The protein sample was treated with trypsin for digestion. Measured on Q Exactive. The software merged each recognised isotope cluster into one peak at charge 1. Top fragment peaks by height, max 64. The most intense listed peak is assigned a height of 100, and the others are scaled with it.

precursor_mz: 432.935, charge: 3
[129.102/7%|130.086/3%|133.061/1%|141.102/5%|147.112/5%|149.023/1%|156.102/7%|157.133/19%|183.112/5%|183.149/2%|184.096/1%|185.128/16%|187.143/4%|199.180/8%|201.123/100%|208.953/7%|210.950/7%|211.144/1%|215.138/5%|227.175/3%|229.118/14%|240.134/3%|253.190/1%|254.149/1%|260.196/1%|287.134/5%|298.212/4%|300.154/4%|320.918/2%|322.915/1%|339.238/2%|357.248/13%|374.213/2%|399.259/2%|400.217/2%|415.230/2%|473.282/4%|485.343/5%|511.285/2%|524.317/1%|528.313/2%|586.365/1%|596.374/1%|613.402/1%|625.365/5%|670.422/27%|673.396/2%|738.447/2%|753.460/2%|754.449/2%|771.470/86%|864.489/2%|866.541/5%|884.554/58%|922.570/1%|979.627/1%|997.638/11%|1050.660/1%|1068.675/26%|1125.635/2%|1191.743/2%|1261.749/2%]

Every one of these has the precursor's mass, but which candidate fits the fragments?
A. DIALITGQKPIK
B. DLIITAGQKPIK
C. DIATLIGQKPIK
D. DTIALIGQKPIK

A; DIALITGQKPIK.

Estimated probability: 99%
Assignments: 201.123 a2; 771.470 y7; 884.554 y8; 670.422 y6; 1068.675 y10; 157.133 int. IA-CO; 185.128 int. IA; 229.118 b2; 357.248 y3; 997.638 y9; 199.180 int. LI-CO; 129.102 y1-H2O; 866.541 y8-H2O; 147.112 y1; 287.134 int. TGQ; 485.343 y4; 215.138 int. IT; 300.154 b3; 187.143 int. IT-CO; 298.212 int. IAL; 227.175 int. LI; 130.086 y1-NH3; 399.259 int. ALIT; 339.238 y3-H2O; 400.217 int. ITGQ; 415.230 int. TGQK; 183.149 int. PI-CO; 753.460 y7-H2O; 754.449 y7-NH3; 1050.660 y10-H2O; 211.144 int. PI; 596.374 y5-NH3; 979.627 y9-H2O; 613.402 y5; 260.196 y2